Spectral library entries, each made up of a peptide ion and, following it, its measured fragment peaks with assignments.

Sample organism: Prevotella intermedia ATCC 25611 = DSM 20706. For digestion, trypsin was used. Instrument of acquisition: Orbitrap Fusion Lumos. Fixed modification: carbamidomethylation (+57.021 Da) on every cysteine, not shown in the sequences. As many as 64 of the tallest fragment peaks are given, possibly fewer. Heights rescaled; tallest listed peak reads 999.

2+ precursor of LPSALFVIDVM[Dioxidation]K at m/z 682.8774
110.071 125
120.080 485 imm(F)
129.102 160 y1-H2O
130.086 92 y1-NH3
136.075 121
147.112 177 y1
148.312 67
155.575 60
157.097 106 int(PS-CO)
159.091 93
167.081 84 int(PS-H2O)
175.119 112
183.148 235 a2
185.092 111 int(PS)
195.582 68
210.804 76
211.143 174 b2
213.160 70 int(VI)
234.144 129
238.118 157 int(PSA-H2O)
239.142 67
256.129 285 int(PSA)
262.851 72
289.159 75
298.176 182 b3
302.113 249
305.615 78
310.142 356 y2
320.124 352
330.108 356
341.218 264 a4
351.203 143 b4-H2O
369.213 563 b4
402.245 174
409.210 383 y3
423.427 80
452.192 92
454.301 115 a5
458.236 162
482.298 184 b5
516.279 159 int(PSALF)
524.237 488 y4
531.290 158
535.231 76
554.423 86
615.352 181 int(PSALFV)
624.812 75
626.336 491 y11²⁺
630.356 248
637.322 546 y5
665.312 77
666.296 214
728.434 123 b7
731.404 676
736.389 549 y6
883.458 999 y7
904.453 157
915.471 194
921.476 347
933.478 398
996.541 464 y8
1067.577 393 y9
1154.609 741 y10
1251.666 235 y11
Estimated confidence: very likely, 90%

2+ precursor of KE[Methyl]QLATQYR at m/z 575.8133
84.080 438 imm(K-NH3)
86.096 161 imm(L/I)
101.107 95 a1
110.071 201
120.080 61
129.102 947
130.086 107
133.060 46
136.075 184 imm(Y)
147.112 184
173.092 44 int(AT)
175.119 227 y1
185.164 124
195.113 60
204.134 54
207.113 55
209.103 71
212.139 44
227.139 76
235.144 64
240.134 124
242.149 83 int(QL)
254.150 336 b2-H2O
255.133 65 b2-NH3
272.124 93 int(E[Methyl]Q)
272.160 61 b2
321.157 56 y2-NH3
331.209 49
338.183 55 y2
354.155 45
367.197 59
382.208 98 b3-H2O
383.191 65 b3-NH3
389.185 50
400.219 88 b3
431.233 75 y7-H2O²⁺
466.239 86 y3
485.307 62 a4
494.247 46
513.304 66 b4
545.302 80
558.293 66
566.760 45
566.808 52 p-H2O²⁺
567.295 439
567.767 69
620.315 46 y5-H2O
638.325 628 y5
654.357 68
751.408 710 y6
818.398 73
824.311 54
837.409 90
861.456 51 y7-H2O
862.443 147 y7-NH3
875.456 50
879.467 999 y7
889.435 64
910.475 47
1005.505 44 y8-NH3
1022.525 935 y8
1024.477 44
1032.508 55
1033.508 61
Estimated confidence: very likely, 90%

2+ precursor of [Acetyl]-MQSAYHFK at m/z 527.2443
84.044 42 imm(Q-NH3)
84.080 87 imm(K-NH3)
86.096 156
98.060 115
101.070 104 imm(Q)
104.052 233 imm(M)
110.071 303 imm(H)
120.080 140 imm(F)
129.102 235 y1-H2O
130.086 103 y1-NH3
136.075 152 imm(Y)
143.081 38
146.063 999 a1
147.112 194 y1
149.074 54
173.074 387
178.248 46
186.123 48
187.143 37
191.084 319
239.085 38
243.079 122
256.111 69
257.139 44 int(HF-CO)
274.121 71 a2
284.105 185 b2-H2O
285.134 71 int(HF)
294.181 176 y2
301.129 80 int(YH)
302.116 183 b2
341.145 41
371.138 39 b3-H2O
372.166 67 int(AYH)
431.204 70
431.240 284 y3
431.712 62 y7-H2O²⁺
432.207 105 y7-NH3²⁺
448.198 42 int(YHF)
453.214 38
459.198 231 int(SAYH)
500.721 67
509.199 76
509.726 95
518.237 44 p-H2O²⁺
518.740 50 p-H2O²⁺ 13C
542.235 55
570.230 77
578.273 92
588.256 39
594.302 130 y4
606.267 190
624.281 36
665.339 133 y5
734.362 51 y6-H2O
752.372 962 y6
760.306 37 b6
776.374 74
794.383 76
840.421 37
845.394 55
862.419 59 y7-H2O
863.404 271 y7-NH3
880.431 156 y7
940.435 34
Estimated confidence: very likely, 85%